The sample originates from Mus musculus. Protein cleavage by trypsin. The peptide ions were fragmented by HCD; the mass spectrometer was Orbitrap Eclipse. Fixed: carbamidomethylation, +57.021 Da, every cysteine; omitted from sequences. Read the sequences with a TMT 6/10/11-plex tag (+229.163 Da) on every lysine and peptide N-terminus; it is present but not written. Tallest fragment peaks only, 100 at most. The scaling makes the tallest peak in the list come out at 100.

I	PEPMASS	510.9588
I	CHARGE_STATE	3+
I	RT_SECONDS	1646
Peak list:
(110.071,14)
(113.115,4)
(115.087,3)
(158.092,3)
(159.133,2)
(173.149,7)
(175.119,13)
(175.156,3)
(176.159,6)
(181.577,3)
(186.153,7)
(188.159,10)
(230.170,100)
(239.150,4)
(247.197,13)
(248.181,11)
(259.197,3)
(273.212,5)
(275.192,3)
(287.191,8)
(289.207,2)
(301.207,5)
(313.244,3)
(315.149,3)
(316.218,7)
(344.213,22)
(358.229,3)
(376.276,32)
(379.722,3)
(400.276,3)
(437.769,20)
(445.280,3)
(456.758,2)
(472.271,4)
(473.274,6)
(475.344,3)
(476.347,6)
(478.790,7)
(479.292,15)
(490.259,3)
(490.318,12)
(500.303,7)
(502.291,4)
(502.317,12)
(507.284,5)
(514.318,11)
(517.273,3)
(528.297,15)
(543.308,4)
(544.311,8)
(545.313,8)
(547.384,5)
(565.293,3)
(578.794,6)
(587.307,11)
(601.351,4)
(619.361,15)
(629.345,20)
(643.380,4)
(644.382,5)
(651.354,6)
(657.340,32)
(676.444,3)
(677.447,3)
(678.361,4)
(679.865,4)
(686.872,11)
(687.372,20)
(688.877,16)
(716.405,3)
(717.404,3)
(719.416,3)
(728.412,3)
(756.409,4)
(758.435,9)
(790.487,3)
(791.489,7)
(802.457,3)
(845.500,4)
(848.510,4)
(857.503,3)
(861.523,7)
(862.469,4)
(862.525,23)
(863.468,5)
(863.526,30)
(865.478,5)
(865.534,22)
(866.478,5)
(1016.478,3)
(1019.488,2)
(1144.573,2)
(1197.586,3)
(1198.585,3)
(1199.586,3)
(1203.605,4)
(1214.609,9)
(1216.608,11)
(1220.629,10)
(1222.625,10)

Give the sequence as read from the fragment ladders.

The precursor's neutral mass is 1529.855 Da, given m/z 510.9588 and charge 3+.

Starting from water plus a proton (19.018), the y series reads from the C-terminus:
y1 376.276: +357.258 = K(+229.16)
y2 490.318: +114.042 = N
y3 619.361: +129.043 = E
MH+ minus the last y ion: 911.50 = a stretch of undetermined residues

b series, read from the N-terminus, beginning at a proton (1.007):
b1 287.191: +286.184 = G with the terminal +229.16
b2 344.213: +57.022 = G
b4 528.297: +184.084 = a gap (could be P + S, in either order)
b5 657.340: +129.043 = E
b6 756.409: +99.069 = V

Between the cleavages of b 756.409 and y 619.361, by the precursor mass: 156.10 = R

These steps get as far as GG<184.084>EVRENK, leaving the gaps open.

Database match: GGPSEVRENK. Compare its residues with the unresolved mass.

PS accounts for the 184.084 gap (calc. 184.085).
Calculated mass 1529.857 Da; observed 1529.855 Da.

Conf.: secure, 99%
Peak identities: 230.17: whole tag, 259.20: a1, 287.19: b1, 316.22: a2, 344.21: b2, 376.28: y1, 379.72: y4-NH3^2, 437.77: y5^2, 456.76: b7^2, 490.32: y2, 500.30: a4, 502.29: y6^2, 528.30: b4, 601.35: y3-H2O, 619.36: y3, 629.35: a5, 657.34: b5, 728.41: a6, 756.41: b6, 758.44: y4-NH3, 857.50: y5-NH3